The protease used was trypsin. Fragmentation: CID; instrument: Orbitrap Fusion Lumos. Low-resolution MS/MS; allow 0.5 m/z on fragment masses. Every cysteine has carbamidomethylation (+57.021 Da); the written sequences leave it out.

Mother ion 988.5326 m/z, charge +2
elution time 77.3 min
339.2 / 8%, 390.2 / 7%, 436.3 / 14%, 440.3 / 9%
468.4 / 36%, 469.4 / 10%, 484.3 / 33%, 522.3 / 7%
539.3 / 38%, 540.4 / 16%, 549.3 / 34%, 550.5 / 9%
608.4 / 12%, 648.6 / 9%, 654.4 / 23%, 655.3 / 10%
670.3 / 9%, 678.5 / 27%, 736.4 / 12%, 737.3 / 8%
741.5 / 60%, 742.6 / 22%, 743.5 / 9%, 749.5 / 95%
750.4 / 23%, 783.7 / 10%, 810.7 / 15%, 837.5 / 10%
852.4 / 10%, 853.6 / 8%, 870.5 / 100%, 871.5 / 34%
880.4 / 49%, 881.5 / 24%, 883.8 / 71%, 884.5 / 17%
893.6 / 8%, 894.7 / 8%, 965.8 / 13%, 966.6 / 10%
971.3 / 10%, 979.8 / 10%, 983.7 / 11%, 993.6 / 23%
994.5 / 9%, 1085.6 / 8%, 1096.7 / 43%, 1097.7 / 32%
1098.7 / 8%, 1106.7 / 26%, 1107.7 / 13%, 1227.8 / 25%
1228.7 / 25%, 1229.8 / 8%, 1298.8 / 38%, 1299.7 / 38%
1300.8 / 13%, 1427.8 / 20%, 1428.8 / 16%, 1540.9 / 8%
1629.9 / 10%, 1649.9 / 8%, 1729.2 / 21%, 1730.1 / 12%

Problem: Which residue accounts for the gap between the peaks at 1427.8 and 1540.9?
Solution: The separation is 113.1, consistent with leucine or isoleucine (L/I) at residue mass 113.1.

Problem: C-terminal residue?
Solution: Lysine (K).

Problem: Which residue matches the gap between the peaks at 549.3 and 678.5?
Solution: The match is glutamate (E): gap 129.2, residue mass 129.0.

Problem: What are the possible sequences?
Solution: [Gln->pyro-Glu]-QVPQLEAMLIESGIHVTK - near certain

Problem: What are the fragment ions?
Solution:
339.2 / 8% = unknown, 390.2 / 7% = unknown, 436.3 / 14% = b4, 440.3 / 9% = unknown
468.4 / 36% = unknown, 469.4 / 10% = unknown, 484.3 / 33% = y4, 522.3 / 7% = unknown
539.3 / 38% = unknown, 540.4 / 16% = unknown, 549.3 / 34% = b5, 550.5 / 9% = b5 isotope
608.4 / 12% = unknown, 648.6 / 9% = unknown, 654.4 / 23% = y6, 655.3 / 10% = y6 isotope
670.3 / 9% = unknown, 678.5 / 27% = b6, 736.4 / 12% = unknown, 737.3 / 8% = unknown
741.5 / 60% = y7, 742.6 / 22% = y7 isotope, 743.5 / 9% = unknown, 749.5 / 95% = b7
750.4 / 23% = b7 isotope, 783.7 / 10% = unknown, 810.7 / 15% = unknown, 837.5 / 10% = unknown
852.4 / 10% = a8 or y8-H2O, 853.6 / 8% = unknown, 870.5 / 100% = y8, 871.5 / 34% = y8 isotope
880.4 / 49% = b8, 881.5 / 24% = b8 isotope, 883.8 / 71% = y16²⁺, 884.5 / 17% = unknown
893.6 / 8% = unknown, 894.7 / 8% = unknown, 965.8 / 13% = unknown, 966.6 / 10% = unknown
971.3 / 10% = unknown, 979.8 / 10% = precursor-H2O²⁺, 983.7 / 11% = y9, 993.6 / 23% = b9
994.5 / 9% = b9 isotope, 1085.6 / 8% = unknown, 1096.7 / 43% = y10, 1097.7 / 32% = y10 isotope
1098.7 / 8% = unknown, 1106.7 / 26% = b10, 1107.7 / 13% = b10 isotope, 1227.8 / 25% = y11
1228.7 / 25% = unknown, 1229.8 / 8% = unknown, 1298.8 / 38% = y12, 1299.7 / 38% = y12 isotope
1300.8 / 13% = unknown, 1427.8 / 20% = y13, 1428.8 / 16% = y13 isotope, 1540.9 / 8% = y14
1629.9 / 10% = b15, 1649.9 / 8% = unknown, 1729.2 / 21% = unknown, 1730.1 / 12% = unknown

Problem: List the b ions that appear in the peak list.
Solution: b4, b5, b6, b7, b8, b9, b10 and b15.

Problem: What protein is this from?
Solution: ADP/GDP-polyphosphate phosphotransferase (H641_01558, U1GJ79), residues 185 to 202.

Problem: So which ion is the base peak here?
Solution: m/z 870.5 is identified as y8, representing the last 8 residues (ESGIHVTK), charge 1+.

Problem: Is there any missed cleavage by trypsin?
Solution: None present.